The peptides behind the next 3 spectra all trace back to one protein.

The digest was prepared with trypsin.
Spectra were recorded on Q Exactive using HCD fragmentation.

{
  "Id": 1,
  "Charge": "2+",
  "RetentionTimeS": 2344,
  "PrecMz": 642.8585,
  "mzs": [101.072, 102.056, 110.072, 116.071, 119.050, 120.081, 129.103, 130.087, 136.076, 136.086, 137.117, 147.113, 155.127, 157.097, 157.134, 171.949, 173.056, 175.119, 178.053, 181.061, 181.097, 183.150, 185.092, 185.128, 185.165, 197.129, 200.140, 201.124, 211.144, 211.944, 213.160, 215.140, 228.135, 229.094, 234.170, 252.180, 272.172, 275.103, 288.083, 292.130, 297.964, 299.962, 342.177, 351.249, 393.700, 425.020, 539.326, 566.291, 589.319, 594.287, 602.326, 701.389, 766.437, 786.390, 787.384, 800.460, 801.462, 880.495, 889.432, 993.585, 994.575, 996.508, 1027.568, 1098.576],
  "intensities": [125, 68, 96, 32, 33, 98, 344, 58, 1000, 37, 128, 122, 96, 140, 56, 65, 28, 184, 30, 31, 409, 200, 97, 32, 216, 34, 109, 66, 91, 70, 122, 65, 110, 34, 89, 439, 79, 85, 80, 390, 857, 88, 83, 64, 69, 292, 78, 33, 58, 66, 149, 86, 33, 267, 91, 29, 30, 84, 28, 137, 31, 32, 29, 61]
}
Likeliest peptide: YQINNISTVPK(+8) (high, 99%)
Annotation: imm(Y) = 136.076, y2 = 252.180, b2 = 292.130, y9 = 993.585, y1-H2O = 137.117, imm(Q) = 101.072, y1 = 155.127, y2-H2O = 234.170, b2-NH3 = 275.103, y8 = 880.495, INN internal = 342.177, y5 = 539.326, y3 = 351.249

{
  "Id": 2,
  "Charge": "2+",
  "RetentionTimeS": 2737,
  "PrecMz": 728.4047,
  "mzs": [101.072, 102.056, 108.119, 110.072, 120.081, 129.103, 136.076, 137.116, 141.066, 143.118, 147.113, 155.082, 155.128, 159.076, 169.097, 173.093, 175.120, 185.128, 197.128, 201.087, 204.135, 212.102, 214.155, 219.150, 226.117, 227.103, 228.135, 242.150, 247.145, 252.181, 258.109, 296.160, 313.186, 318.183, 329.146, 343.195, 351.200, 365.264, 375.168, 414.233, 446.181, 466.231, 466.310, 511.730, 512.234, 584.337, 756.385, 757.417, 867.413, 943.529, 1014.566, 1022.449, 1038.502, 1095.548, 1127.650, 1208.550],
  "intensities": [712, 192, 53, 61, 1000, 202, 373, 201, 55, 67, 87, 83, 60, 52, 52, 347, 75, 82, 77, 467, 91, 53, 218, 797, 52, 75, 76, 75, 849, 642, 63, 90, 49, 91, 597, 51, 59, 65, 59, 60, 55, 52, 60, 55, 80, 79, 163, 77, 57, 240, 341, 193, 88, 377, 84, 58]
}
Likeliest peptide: AEQLASVQYTLPK(+8) (high, 99%)
Annotation: imm(Q) = 101.072, y2 = 252.181, b3 = 329.146, b2 = 201.087, imm(Y) = 136.076, a2 = 173.093, y9 = 1014.566, y8 = 943.529, y1-H2O = 137.116, imm(E) = 102.056, y10 = 1127.650, y3 = 365.264, y1 = 155.128, y4 = 466.310, QLA internal = 313.186

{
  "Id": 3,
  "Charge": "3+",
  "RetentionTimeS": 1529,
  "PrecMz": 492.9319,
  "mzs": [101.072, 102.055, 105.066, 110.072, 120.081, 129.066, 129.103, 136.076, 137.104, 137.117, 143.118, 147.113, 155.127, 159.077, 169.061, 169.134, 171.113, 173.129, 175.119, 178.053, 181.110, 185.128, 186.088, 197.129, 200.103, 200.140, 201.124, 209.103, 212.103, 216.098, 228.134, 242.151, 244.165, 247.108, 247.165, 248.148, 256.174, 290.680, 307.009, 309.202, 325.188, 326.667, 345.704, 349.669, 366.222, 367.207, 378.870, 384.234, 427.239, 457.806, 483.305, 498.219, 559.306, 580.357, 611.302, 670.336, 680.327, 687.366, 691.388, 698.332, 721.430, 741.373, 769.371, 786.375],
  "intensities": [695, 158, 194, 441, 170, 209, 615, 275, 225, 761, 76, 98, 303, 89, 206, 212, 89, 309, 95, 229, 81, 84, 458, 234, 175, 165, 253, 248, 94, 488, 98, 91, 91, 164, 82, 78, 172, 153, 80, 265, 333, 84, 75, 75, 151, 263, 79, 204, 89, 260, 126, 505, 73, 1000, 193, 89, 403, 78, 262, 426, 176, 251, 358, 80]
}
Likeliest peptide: SR(+10)EDLSAQPVQTK(+8) (high, 99%)
Annotation: y5 = 580.357, y1-H2O = 137.117, imm(Q) = 101.072, b4 = 498.219, b6 = 698.332, b6-H2O = 680.327, b7 = 769.371, QPV internal = 325.188, y1 = 155.127, y3-NH3 = 367.207, y6-NH3 = 691.388, a7 = 741.373, y3 = 384.234, b5 = 611.302, y2 = 256.174, imm(E) = 102.055, y5++ = 290.680, y3-H2O = 366.222, y4 = 483.305, y4++ = 242.151, a6 = 670.336, y6-H2O++ = 345.704, b6++ = 349.669

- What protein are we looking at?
  Tight junction protein 1 (TJP1, Q07157, Homo sapiens).